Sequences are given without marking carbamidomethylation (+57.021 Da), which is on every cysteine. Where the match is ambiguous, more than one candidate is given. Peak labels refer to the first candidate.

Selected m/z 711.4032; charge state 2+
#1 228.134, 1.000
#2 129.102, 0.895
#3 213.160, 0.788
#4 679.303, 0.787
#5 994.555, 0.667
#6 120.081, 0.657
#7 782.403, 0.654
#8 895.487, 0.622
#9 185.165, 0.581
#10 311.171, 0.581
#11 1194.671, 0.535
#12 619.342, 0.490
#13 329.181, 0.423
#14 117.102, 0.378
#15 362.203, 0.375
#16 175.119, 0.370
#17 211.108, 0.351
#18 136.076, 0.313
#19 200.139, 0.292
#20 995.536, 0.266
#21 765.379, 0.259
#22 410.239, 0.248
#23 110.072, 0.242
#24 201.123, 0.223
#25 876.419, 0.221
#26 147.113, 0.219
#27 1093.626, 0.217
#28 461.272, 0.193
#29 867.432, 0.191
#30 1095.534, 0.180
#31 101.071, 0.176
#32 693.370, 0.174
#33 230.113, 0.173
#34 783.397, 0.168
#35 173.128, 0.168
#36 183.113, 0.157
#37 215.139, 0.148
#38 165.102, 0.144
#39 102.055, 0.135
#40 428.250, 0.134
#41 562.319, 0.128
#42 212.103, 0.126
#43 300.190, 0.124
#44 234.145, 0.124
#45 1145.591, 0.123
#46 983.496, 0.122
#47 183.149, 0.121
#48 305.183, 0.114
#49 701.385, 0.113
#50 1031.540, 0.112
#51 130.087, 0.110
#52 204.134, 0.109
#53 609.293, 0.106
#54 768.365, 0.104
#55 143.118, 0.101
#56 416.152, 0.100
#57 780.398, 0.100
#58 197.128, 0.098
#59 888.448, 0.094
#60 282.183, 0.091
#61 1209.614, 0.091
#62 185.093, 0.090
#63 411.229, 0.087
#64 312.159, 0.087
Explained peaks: 147.113 (y(1) +K) | 204.134 (y(2) +G) | 305.183 (y(3) +T) | 362.203 (y(4) +G) | 461.272 (y(5) +V) | 562.319 (y(6) +T) | 619.342 (y(7) +G) | 782.403 (y(8) +Y) | 895.487 (y(9) +L) | 994.555 (y(10) +V) | 1093.626 (y(11) +V) | 1194.671 (y(12) +T) | 228.134 (b(2) +VQ) | 329.181 (b(3) +T) | 428.250 (b(4) +V) | 129.102 (y(1)-H2O) | 130.087 (y(1)-NH3) | 765.379 (y(8)-NH3) | 211.108 (b(2)-NH3) | 311.171 (b(3)-H2O) | 312.159 (b(3)-NH3) | 410.239 (b(4)-H2O) | 200.139 (a(2)) | 173.128 (internal TV-CO) | 183.113 (internal TV-H2O) | 185.165 (internal VL-CO) | 201.123 (internal TV) | 212.103 (internal QT-H2O) | 213.160 (internal VL) | 230.113 (internal QT) | 282.183 (internal TVV-H2O) | 300.190 (internal TVV) | 101.071 (immonium Q) | 136.076 (immonium Y)
Putative IDs: {"VQTVVLYGTVGTGK": "99%"}
Calculated monoisotopic mass: 1420.7926 Da
Mass error: -0.5 ppm
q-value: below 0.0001
Source protein: NLR family member X1 (Nlrx1, Q3TL44)
Protein positions: 159-172
Organism: Mus musculus
Residues whose order the peaks leave open: V1-Q2

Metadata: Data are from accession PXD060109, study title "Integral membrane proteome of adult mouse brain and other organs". The sample was sourced from Mus musculus. Sample details: genotype: wild type; material: lung; extract: integral membrane fraction (carbonate-extracted); time: adult. Enzyme: trypsin.